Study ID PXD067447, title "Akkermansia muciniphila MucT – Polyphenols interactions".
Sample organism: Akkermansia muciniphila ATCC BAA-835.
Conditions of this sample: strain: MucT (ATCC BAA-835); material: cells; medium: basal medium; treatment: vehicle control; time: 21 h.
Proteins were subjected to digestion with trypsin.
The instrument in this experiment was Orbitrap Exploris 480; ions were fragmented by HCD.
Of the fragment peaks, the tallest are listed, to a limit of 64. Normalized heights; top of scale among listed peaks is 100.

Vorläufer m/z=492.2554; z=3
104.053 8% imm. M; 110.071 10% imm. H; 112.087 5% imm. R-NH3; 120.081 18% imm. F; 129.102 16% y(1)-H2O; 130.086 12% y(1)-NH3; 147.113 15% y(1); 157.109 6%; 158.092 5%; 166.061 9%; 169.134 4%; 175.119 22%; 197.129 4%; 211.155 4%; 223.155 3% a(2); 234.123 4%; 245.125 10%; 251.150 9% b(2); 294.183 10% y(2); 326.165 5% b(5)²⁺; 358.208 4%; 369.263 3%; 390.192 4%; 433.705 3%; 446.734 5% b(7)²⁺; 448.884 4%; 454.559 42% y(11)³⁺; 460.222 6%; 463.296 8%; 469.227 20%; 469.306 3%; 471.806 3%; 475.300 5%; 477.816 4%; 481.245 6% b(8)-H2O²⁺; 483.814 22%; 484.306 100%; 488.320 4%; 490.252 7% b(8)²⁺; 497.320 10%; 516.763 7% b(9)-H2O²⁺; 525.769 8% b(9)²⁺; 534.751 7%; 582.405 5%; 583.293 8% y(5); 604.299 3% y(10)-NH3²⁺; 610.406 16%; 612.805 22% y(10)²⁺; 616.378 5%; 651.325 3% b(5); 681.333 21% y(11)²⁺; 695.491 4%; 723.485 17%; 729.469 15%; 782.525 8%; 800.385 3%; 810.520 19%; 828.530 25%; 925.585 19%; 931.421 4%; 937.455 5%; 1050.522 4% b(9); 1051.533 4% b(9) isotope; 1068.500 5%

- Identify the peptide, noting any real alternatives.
  IHERDLQSAMFK
Reliability: 99%
Apparently also in the isolation window: RVLQILSR, 2+, precursor 492.82. Ions: y(1) 175.119, b(3) 369.263, y(4) 488.320, b(4) 497.320, b(5) 610.406, y(5) 616.378, b(6) 723.485, b(7) 810.520, y(7) 828.530